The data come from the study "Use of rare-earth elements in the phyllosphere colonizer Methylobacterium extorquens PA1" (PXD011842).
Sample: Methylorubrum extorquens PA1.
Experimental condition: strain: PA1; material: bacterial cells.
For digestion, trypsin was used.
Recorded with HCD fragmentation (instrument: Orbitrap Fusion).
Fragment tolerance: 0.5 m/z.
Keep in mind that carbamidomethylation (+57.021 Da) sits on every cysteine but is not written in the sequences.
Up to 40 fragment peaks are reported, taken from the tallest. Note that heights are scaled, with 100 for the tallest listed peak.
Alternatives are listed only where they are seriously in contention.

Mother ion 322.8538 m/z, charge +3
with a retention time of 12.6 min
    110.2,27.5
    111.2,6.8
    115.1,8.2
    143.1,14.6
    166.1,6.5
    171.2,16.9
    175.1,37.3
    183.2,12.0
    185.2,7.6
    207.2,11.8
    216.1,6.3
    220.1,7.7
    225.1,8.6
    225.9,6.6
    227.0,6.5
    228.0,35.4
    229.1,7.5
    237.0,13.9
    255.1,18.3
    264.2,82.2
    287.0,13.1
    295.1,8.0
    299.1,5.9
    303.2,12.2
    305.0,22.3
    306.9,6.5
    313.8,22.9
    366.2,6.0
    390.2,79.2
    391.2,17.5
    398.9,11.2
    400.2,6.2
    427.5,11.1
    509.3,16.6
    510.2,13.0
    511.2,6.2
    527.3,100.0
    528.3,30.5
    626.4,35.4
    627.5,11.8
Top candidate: LGGLVHSQR
Probability: 99%
Could also be: none found
Mods: none
Calculated monoisotopic mass: 965.5407 Da
Precursor error: -1.1 ppm
Bond coverage: 8 of 8
Observed mass: 965.540 Da
Residues whose order the peaks leave open: none
Explained peaks: 110.2: Imm-H | 143.1: a2 | 171.2: b2 or b4 2+ | 175.1: y1 | 228.0: b3 | 255.1: y4-H2O 2+ | 264.2: y4 2+ | 303.2: y2 | 313.8: y5 2+ | 390.2: y3 | 391.2: y3 M+1 | 398.9: y7 2+ | 427.5: y8 2+ | 509.3: y4-H2O | 527.3: y4 | 528.3: y4 M+1 | 626.4: y5 | 627.5: y5 M+1